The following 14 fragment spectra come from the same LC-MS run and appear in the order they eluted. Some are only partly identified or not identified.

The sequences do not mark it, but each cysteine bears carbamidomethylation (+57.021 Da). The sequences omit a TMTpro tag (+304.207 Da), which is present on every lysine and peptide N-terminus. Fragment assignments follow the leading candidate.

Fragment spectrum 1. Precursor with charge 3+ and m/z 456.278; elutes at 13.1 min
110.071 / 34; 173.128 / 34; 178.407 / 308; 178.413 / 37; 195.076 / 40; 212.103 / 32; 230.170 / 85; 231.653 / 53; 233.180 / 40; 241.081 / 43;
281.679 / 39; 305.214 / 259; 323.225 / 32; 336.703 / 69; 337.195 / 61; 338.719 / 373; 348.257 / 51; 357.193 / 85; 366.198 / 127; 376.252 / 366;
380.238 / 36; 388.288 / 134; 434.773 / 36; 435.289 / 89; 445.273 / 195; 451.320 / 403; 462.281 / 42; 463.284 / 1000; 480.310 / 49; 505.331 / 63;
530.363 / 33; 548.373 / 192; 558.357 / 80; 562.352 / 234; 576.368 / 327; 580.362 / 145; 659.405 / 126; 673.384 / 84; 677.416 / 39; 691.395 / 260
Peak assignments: b2 463.284, y1 451.320, b1 376.252, b3 576.368, y3-NH3 691.395, tag ion 305.214, y2-H2O 562.352, b2-H2O 445.273, a3 548.373, y2 580.362, b4 659.405, a2 435.289, b3-H2O 558.357, a1 348.257, y2-H2O 2+ 281.679, int. T(-h2o)Q 212.103
Top hit: ASLT(-h2o)QEK
Confidence in the match: low
Runners-up: ASLTQE(-h2o)K (very low)
Localization is not certain.

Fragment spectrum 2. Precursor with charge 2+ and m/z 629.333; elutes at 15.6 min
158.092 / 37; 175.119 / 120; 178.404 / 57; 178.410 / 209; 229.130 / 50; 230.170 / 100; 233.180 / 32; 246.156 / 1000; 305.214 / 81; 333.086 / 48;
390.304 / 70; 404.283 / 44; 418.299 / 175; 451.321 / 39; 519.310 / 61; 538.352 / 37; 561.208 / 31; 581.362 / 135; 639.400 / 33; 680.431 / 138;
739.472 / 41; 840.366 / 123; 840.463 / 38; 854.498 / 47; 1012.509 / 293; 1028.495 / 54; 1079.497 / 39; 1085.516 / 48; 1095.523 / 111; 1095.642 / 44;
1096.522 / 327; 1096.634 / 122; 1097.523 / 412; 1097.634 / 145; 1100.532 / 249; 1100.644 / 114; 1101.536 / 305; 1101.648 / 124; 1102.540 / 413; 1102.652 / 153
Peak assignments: y2 246.156, b6 1012.509, b1 418.299, b3 680.431, b2 581.362, y7 840.366, y1 175.119, tag ion 305.214, a1 390.304, y2-NH3 229.130, int. CGD 333.086, b4 840.463, y1-NH3 158.092, y5-NH3 561.208
Top hit: IYVCGDAR
Confidence in the match: high
Runners-up: nothing close
Mods: only the fixed ones; Formula: C48[13C]7H89N13[15N]2O16S; Backbone bonds with an ion: 6 of 7; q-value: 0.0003; Specificity: one end was not made by the enzyme; Stretches of unproven order: G5-D6

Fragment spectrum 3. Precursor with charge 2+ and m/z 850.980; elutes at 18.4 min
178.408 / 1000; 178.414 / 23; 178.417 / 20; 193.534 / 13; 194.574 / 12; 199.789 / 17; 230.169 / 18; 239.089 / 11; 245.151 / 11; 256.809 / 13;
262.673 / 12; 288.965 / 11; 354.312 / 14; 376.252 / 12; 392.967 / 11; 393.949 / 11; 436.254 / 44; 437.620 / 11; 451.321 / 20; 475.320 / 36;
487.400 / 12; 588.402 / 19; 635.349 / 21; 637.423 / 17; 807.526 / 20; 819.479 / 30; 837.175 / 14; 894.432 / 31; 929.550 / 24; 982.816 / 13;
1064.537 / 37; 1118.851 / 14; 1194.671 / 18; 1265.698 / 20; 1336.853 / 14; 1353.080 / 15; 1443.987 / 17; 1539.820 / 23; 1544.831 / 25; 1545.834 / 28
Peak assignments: b1 436.254, b8 1064.537, b6 894.432, b3 635.349, y1 451.321, y10 1265.698, y5 807.526, y9 1194.671, y3 637.423
Top hit: MAQSGDAVSVK
Confidence in the match: fairly high
Runners-up: nothing close
Mods: only the fixed ones; Formula: C60[13C]14H127N15[15N]4O23S; Backbone bonds with an ion: 6 of 10; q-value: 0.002; Specificity: one end was not made by the enzyme; Stretches of unproven order: S4-D6, A7-V8, S9-V10

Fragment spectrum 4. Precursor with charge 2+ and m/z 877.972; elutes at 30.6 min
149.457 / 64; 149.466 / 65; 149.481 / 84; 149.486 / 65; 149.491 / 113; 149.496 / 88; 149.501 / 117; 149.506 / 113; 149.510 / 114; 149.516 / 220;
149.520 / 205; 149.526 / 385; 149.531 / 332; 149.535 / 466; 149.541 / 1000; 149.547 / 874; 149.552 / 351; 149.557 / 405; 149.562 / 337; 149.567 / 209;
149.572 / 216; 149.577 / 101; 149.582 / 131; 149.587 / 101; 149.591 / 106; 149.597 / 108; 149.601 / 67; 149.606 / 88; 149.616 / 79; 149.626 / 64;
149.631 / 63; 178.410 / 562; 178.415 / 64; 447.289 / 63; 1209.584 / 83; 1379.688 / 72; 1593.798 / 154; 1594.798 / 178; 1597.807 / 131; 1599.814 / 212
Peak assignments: y11 1209.584, y13 1379.688, b2 447.289
Top hit: AAVTALNSESNFAR
Confidence in the match: low
Runners-up: nothing close

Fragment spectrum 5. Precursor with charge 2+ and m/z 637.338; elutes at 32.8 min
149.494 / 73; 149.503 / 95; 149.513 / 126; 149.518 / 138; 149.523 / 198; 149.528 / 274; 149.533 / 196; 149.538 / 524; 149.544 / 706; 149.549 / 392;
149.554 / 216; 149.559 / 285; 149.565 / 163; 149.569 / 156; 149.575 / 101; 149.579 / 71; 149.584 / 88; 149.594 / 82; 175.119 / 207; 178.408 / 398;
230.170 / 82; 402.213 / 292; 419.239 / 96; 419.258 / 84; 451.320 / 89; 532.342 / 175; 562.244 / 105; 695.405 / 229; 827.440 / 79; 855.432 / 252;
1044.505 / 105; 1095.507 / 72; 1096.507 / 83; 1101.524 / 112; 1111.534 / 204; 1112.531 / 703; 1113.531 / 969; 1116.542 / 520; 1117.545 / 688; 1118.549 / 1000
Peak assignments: y3-NH3 402.213, b4 855.432, b3 695.405, y1 175.119, b2 532.342, y4-NH3 562.244, y3 419.239, b1 419.258, a4 827.440
Top hit: NLYCPFR
Confidence in the match: low
Runners-up: nothing close

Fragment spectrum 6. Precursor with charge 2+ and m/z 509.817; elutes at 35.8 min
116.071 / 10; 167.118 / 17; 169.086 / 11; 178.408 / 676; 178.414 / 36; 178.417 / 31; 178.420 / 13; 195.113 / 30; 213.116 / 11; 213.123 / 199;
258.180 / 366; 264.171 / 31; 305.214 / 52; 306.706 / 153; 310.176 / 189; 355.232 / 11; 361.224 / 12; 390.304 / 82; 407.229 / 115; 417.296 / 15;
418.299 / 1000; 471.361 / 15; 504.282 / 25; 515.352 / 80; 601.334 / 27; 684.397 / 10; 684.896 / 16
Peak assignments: b1 418.299, y2 213.123, y3 310.176, y4 407.229, a1 390.304, b2 515.352, tag ion 305.214, y2-H2O 195.113, y6 601.334, y5 504.282, y1 116.071
Top hit: LPPPPPP
Confidence in the match: medium
Runners-up: IPPPPPP (very low)
Leucine and isoleucine cannot be told apart here.

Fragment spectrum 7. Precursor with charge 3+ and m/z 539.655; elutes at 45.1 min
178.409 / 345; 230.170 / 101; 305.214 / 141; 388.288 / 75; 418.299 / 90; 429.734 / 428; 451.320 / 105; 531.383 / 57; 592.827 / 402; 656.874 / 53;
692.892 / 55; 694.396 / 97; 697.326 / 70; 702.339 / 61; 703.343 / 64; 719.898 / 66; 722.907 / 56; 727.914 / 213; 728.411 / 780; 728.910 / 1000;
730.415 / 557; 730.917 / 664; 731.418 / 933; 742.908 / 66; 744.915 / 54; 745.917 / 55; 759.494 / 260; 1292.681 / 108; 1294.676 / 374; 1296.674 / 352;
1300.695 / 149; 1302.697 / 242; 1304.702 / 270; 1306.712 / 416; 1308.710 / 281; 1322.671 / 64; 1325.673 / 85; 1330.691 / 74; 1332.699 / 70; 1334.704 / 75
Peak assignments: y4 2+ 429.734, b4 759.494, tag ion 305.214, y1 451.320, b1 418.299, b2 531.383
Top hit: LLLDQEQK + a sodium ion in place of a proton (+21.982 Da) (site open)
Confidence in the match: low
Runners-up: nothing close

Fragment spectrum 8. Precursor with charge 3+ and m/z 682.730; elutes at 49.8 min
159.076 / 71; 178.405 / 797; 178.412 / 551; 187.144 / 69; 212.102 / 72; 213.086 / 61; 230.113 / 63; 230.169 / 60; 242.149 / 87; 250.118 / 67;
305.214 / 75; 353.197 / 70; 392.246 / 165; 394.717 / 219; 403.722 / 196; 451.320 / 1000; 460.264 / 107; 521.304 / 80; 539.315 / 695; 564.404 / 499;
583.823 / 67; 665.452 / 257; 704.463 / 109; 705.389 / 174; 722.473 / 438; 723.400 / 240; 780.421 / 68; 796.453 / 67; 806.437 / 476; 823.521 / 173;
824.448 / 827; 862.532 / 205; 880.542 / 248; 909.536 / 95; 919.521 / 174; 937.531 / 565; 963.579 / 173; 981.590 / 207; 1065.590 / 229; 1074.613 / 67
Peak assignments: y1 451.320, b5 824.448, b2 539.315, b6 937.531, y2 564.404, b5-H2O 806.437, y4 722.473, y3 665.452, y6 880.542, b4 723.400, b7 1065.590, y7 981.590, y6-H2O 862.532, b4-H2O 705.389, b6-H2O 919.521, y5 823.521, y7-H2O 963.579, b1 392.246, y4-H2O 704.463, a6 909.536, int. LQ 242.149, b2-H2O 521.304, tag ion 305.214, int. QT-H2O 212.102, int. TG 159.076, a5 796.453, int. QT 230.113
Top hit: SFPSTLQTGTGTLK
Confidence in the match: high
Runners-up: nothing close
Mods: only the fixed ones; Formula: C79[13C]14H154N18[15N]4O28; Backbone bonds with an ion: 12 of 13; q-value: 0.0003; Specificity: one end was not made by the enzyme; Stretches of unproven order: P3-S4

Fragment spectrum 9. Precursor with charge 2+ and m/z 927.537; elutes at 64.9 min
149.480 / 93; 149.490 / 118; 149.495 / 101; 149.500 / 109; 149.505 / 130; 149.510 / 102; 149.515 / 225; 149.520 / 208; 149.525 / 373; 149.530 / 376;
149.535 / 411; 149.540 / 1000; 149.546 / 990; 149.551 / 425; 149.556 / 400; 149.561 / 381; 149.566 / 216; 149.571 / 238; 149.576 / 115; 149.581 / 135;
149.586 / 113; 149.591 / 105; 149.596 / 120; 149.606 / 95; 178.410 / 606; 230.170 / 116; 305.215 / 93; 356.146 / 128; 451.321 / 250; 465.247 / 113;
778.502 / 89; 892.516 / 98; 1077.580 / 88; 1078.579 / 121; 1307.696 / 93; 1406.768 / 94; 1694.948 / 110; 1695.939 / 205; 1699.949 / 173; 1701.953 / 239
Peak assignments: y1 451.321, b1 465.247, tag ion 305.215, y4 778.502
Top hit: CLQALADVEVK
Confidence in the match: very low
Runners-up: SSRSRQNWPK (very low)
Another sequence also explains some of the peaks.

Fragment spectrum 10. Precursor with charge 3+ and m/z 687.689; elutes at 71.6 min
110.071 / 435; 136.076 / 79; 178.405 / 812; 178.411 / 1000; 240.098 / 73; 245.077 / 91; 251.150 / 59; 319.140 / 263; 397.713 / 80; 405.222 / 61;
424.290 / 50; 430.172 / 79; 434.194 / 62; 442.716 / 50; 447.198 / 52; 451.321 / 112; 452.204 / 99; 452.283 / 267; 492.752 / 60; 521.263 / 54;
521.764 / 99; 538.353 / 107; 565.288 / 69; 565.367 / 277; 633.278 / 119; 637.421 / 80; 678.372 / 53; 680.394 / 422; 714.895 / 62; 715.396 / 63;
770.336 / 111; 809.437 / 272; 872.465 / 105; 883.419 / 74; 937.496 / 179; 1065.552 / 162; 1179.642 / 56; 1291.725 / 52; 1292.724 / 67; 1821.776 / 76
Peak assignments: immonium H 110.071, b3 680.394, b2 565.367, b4 809.437, b1 452.283, y2 319.140, b5 937.496, b6 1065.552, y4 633.278, y5 770.336, int. HWQ 452.204, int. DE 245.077, immonium Y 136.076, y3-NH3 430.172, y6 883.419, int. LHWQ 565.288, b8 isotope 1292.724, b9 2+ isotope 715.396, b9 2+ 714.895, int. LH 251.150, y3 447.198, b8 1291.725, a1 424.290
Top hit: FIDEQQILHWQHY
Confidence in the match: high
Runners-up: nothing close
Mods: only the fixed ones; Formula: C91[13C]7H138N22[15N]2O25; Backbone bonds with an ion: 11 of 12; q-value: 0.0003; Specificity: one end was not made by the enzyme; Stretches of unproven order: H12-Y13

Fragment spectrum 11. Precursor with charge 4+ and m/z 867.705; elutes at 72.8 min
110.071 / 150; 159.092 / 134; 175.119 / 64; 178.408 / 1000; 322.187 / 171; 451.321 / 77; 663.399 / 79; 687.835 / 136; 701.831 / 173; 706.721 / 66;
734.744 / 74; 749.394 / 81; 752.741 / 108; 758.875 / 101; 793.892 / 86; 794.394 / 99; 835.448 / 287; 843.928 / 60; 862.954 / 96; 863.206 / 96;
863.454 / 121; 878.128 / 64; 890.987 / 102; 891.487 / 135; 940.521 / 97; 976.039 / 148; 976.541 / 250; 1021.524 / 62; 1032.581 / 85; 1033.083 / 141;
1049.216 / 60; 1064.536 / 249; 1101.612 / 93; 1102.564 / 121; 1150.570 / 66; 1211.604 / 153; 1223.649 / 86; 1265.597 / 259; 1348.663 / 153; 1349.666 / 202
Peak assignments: b5 835.448, b8 1265.597, y14 2+ isotope 976.541, y9 1064.536, y11 isotope 1349.666, b9 2+ 701.831, y2 322.187, y11 1348.663, y10 1211.604, immonium H 110.071, y14 2+ 976.039, y15 2+ isotope 1033.083, y12 2+ isotope 891.487, immonium W 159.092, parent-NH3 4+ 2nd isotope 863.454, y12 2+ 890.987, b11 2+ isotope 794.394, y13 2+ 940.521, parent-NH3 4+ 862.954, parent-NH3 4+ isotope 863.206, b11 2+ 793.892, y15 2+ 1032.581, y6 749.394, b7 1150.570, b13 3+ 706.721, y1 175.119, b6 1021.524
Top hit: SLTNDWEDHLAVKHFSVEGQLEFR selected as M+2
Confidence in the match: high
Runners-up: nothing close
Mods: only the fixed ones; Formula: C144[13C]14H239N37[15N]4O46; Backbone bonds with an ion: 14 of 23; Stretches of unproven order: S1-D5, S16-E18, G19-E22

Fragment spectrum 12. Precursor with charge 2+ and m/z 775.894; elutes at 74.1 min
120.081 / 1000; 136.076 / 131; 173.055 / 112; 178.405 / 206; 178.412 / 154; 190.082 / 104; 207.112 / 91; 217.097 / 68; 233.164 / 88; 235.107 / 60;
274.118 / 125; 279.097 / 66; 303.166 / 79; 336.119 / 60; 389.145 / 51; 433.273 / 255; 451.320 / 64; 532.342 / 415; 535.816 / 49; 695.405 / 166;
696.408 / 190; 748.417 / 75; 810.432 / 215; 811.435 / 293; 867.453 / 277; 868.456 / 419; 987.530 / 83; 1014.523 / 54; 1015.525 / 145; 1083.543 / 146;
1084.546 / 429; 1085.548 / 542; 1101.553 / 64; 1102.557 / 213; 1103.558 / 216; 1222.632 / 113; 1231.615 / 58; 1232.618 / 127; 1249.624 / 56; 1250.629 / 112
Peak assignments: immonium F 120.081, b2 532.342, b5 867.453, b1 433.273, b4 810.432, b3 695.405, b7-H2O 1083.543, immonium Y 136.076, y2-NH3 173.055, y2 190.082, int. FS-CO 207.112, y3 303.166, int. FS-H2O 217.097, int. YD 279.097, b7 1101.553, int. FS 235.107, int. YDG 336.119, b6 1014.523
Top hit: QVYDGFSFIGN
Confidence in the match: high
Runners-up: nothing close
Mods: only the fixed ones; Formula: C66[13C]7H104N14[15N]2O21; Backbone bonds with an ion: 9 of 10; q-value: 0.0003; Specificity: one end was not made by the enzyme; Stretches of unproven order: G10-N11

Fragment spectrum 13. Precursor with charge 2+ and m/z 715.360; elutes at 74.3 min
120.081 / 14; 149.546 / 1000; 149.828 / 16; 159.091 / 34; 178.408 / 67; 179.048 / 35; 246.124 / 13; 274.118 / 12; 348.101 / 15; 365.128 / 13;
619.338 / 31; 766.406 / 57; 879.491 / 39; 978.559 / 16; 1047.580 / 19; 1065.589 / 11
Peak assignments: b4 766.406, b5 879.491, y1 179.048, immonium W 159.091, b3 619.338, b7-H2O 1047.580, b6 978.559, immonium F 120.081, y2 365.128, b7 1065.589
Top hit: GEQFLVSWC
Confidence in the match: high
Runners-up: nothing close
Mods: only the fixed ones; Formula: C59[13C]7H97N13[15N]2O18S; Backbone bonds with an ion: 6 of 8; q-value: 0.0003; Specificity: one end was not made by the enzyme; Stretches of unproven order: G1-Q3

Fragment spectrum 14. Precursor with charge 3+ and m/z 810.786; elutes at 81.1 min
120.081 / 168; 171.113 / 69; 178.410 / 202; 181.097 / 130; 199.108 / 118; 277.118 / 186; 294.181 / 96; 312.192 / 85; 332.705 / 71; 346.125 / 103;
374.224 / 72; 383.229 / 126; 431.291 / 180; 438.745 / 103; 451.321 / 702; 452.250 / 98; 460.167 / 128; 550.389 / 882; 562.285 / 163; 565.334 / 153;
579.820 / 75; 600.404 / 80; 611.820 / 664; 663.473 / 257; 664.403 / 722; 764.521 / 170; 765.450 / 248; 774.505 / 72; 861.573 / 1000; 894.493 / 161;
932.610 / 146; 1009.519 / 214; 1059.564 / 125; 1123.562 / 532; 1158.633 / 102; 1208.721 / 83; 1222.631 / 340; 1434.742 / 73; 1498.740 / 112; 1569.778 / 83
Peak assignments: y5 861.573, y2 550.389, b3 664.403, y1 451.321, b7 1123.562, b8 1222.631, y3 663.473, b4 765.450, b6 1009.519, int. FE 277.118, y5 2+ 431.291, y4 764.521, immonium F 120.081, b5 894.493, b2 565.334, y6 932.610, int. PT-H2O 181.097, int. TEDN 460.167, int. APTI 383.229, b7-CH4SO 1059.564, int. PT 199.108, b10 1498.740, int. TED 346.125, b8-CH4SO 1158.633, b1 452.250, int. PTI-H2O 294.181, int. PTI 312.192, b11 1569.778, y8 1208.721, b3-CH4SO 600.404, b10-CH4SO 1434.742, int. PT-CO 171.113
Top hit: M(ox)LVTEDNVFEAPTIVK
Confidence in the match: high
Runners-up: nothing close
Mods: oxidation on M1; Formula: C97[13C]14H182N20[15N]4O33S; Backbone bonds with an ion: 14 of 15; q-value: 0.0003; Specificity: one end was not made by the enzyme; Stretches of unproven order: F9-E10

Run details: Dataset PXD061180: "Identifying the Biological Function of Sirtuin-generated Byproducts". The sample comes from Homo sapiens. Sample details: strain: HCT116; material: cell lysate; extract: soluble fraction after 48-58 °C heat gradient; multiplexed treatments: water control, O-acetyl-ADP-ribose, ADP-ribose, nicotinamide, NAD, AMP (1 mM each). Protein cleavage by trypsin. Acquired on Orbitrap Fusion Lumos with HCD.